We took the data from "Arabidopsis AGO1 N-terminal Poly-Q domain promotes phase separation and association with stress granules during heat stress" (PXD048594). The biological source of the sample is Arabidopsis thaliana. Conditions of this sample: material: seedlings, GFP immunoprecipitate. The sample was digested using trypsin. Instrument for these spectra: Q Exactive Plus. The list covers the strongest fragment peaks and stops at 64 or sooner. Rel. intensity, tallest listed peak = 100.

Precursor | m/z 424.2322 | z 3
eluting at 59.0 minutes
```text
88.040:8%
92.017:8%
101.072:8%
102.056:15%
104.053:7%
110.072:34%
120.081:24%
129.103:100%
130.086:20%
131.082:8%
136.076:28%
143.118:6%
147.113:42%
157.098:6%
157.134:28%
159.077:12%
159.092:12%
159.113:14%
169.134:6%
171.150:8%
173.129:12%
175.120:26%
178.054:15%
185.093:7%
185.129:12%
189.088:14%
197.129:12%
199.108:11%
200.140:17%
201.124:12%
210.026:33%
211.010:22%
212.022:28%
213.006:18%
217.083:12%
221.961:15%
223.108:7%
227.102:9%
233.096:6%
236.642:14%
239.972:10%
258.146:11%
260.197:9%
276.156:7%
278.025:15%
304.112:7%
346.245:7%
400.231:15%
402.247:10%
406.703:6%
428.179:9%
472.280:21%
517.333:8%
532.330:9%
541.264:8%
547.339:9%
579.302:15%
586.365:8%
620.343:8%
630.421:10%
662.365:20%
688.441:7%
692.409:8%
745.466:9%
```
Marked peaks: 147.113: y1, 346.245: y3, 532.330: y4, 579.302: y10^2, 541.264: b5, 129.103: y1-H2O, 130.086: y1-NH3, 400.231: y7-H2O^2, 102.056: Imm-E, 159.092: Imm-W
Possible peptides:
1. LPENSPTWAKK, 0.90
Modified residues: none
Formula: C58H91N15O17
Intensity explained: 26%
Order taken from the database: P2-S5, P6-T7, A9-K10